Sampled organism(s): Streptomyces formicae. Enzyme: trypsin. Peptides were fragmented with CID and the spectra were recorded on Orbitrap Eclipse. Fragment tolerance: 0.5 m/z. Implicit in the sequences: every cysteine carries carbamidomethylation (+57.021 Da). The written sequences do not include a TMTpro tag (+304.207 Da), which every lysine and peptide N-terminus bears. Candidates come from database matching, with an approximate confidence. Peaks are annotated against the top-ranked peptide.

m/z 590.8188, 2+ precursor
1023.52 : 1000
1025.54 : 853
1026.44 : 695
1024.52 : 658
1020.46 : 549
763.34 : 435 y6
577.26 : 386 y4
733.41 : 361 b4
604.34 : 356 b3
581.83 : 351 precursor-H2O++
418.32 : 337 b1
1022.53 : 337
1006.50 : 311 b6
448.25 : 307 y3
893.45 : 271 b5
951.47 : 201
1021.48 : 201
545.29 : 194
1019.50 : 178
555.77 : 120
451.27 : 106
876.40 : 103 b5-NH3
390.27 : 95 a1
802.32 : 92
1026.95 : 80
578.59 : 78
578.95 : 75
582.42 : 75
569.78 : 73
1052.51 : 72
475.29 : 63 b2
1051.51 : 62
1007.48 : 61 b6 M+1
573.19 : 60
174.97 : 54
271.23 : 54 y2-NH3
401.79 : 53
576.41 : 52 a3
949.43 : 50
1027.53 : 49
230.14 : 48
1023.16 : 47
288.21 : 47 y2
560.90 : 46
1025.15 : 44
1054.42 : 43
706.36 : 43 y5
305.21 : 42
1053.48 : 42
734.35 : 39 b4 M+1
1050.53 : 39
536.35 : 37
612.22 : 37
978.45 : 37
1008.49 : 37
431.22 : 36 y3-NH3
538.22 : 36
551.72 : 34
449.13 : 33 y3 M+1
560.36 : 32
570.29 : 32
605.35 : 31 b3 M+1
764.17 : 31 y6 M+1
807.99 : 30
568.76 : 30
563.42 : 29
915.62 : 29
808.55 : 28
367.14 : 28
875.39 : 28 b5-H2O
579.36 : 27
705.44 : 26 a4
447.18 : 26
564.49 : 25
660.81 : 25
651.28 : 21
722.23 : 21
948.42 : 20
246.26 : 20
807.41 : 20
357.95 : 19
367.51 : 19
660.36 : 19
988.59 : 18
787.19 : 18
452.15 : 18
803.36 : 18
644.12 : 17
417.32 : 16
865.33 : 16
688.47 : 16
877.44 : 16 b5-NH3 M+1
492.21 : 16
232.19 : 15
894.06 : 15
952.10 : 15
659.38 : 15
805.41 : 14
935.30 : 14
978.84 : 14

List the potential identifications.
LGEECLR
Certainty: near certain, 99%

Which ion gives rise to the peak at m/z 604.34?
At m/z 604.34: b3, corresponding to the first 3 residues (LGE), charge 1+.

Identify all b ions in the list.
b1, b2, b3, b4, b5 and b6.

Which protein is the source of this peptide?
Aminopeptidase N (KY5_1979c, A0A291Q691), residues 800 to 806.

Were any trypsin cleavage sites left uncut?
No, none.